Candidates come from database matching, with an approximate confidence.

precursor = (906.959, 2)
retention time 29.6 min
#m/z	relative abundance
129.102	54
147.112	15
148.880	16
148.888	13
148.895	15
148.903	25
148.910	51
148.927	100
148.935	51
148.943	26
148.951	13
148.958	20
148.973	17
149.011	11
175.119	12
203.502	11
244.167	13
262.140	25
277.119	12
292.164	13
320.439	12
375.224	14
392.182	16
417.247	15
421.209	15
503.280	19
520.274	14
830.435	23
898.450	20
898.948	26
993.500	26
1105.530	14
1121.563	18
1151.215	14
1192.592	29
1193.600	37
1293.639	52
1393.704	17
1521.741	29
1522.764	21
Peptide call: KYEVTAQYAQQQLDK
How sure: 0.99
Modified residues: none | Formula: C80H125N21O27 | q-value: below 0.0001 | Organism: Prevotella intermedia | Neutral mass: 1811.903 Da | Order taken from the database: K1-Y2, A9-Q11
Ions assigned: y1-H2O 129.102; y1 147.112; y2 262.140; b2 292.164; y3 375.224; int(YEV) 392.182; b3 421.209; y4 503.280; b4 520.274; y7 830.435; precursor-NH3++ 898.450; precursor-NH3++ 13C 898.948; y8 993.500; y9 1121.563; y10 1192.592; y10 13C 1193.600; y11 1293.639; y13 1521.741

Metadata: The specimen is from Prevotella intermedia ATCC 25611 = DSM 20706. Recorded for this sample: strain: ATCC 25611. The sample was digested using trypsin. Acquisition was done on Orbitrap Fusion Lumos.